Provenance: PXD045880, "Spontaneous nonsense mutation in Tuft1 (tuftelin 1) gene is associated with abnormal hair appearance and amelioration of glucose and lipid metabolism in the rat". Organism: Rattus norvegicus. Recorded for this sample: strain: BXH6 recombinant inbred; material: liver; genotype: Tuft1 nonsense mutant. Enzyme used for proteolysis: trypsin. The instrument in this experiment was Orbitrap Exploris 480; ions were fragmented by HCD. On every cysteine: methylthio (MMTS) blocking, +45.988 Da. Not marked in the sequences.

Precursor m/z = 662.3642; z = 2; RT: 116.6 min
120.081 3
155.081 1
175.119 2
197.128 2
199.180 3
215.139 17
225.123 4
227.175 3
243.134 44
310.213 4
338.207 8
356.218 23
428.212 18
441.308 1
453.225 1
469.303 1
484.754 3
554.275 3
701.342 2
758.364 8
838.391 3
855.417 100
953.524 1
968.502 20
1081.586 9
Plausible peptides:
  ELILPGFTFMR (very high, 99%)
Mods: none | Cleavages seen: 8 of 10 | From protein: Sulfotransferase 2A6 (Sult2a6, P22789)
Peaks accounted for: 120.081: imm F, 155.081: int(PG), 175.119: y1, 199.180: int(LI-CO), 215.139: a2, 225.123: b2-H2O, 227.175: int(LI), 243.134: b2, 338.207: b3-H2O, 356.218: b3, 428.212: y7 2+, 441.308: a4, 453.225: y3, 469.303: b4, 484.754: y8 2+, 554.275: y4, 701.342: y5, 758.364: y6, 838.391: y7-NH3, 855.417: y7, 968.502: y8, 1081.586: y9